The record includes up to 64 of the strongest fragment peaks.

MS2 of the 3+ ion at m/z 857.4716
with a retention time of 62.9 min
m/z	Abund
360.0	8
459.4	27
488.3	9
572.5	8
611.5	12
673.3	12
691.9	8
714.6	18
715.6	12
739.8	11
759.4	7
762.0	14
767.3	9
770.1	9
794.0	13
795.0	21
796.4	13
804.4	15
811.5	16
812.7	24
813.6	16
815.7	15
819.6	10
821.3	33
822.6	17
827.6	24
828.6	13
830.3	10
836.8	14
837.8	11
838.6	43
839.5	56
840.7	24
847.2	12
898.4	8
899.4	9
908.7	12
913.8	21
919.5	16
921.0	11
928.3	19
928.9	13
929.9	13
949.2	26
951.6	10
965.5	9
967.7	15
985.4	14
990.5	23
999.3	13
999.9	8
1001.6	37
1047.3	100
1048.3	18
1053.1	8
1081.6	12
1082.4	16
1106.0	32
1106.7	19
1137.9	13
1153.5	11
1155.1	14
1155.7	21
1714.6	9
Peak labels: 360.0: y(3) | 459.4: y(4) | 488.3: b(5) | 572.5: y(5) | 673.3: y(6) | 714.6: b(7) | 827.6: b(8) | 828.6: b(8) iso1 | 898.4: b(9) | 928.9: y(17)^2 or y(9) | 985.4: y(18)^2 | 999.9: b(19)^2 | 1106.0: b(21)^2 | 1155.7: b(22)^2
What it could be:
- GGYPILIIAEDIEQ(+0.98)EALATLVVNK | medium, 70%
- none of these | very low, 30%

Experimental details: Origin (species): Arabidopsis thaliana. Sample conditions: material: leaf; time: 6 weeks after germination; medium: soil, short-day; extract: Strep-Tactin XT affinity pull-down eluate. Protein cleavage by trypsin. These are CID spectra acquired on Q Exactive HF. Fragment m/z values are accurate only to about 0.5.